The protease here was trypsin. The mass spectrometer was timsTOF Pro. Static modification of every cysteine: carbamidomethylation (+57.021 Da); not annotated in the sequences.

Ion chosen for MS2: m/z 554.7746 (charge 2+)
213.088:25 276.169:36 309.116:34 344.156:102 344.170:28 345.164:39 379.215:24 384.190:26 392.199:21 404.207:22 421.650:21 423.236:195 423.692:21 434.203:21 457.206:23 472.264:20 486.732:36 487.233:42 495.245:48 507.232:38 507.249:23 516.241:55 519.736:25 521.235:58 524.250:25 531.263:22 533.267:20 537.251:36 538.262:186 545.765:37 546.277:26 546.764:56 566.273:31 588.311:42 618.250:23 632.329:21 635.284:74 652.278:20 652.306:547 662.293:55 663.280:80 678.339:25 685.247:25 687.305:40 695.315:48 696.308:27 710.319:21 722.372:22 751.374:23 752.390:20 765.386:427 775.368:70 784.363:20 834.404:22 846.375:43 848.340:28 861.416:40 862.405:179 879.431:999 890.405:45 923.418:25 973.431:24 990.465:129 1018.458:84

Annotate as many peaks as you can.
276.169: y2+, 423.236: y3+, 538.262: y4+, 652.306: y5+, 765.386: y6+, 879.431: y7+, 344.156: b3+, 521.235: y4-NH3+, 635.284: y5-NH3+, 861.416: y7-H2O+, 862.405: y7-NH3+, 990.465: y8-NH3+, 495.245: y8-H2O++, 213.088: b2-NH3+, 545.765: precursor-H2O++, 457.206: int. NLND

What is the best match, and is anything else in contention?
{"TQNLNDFTR": "very high"}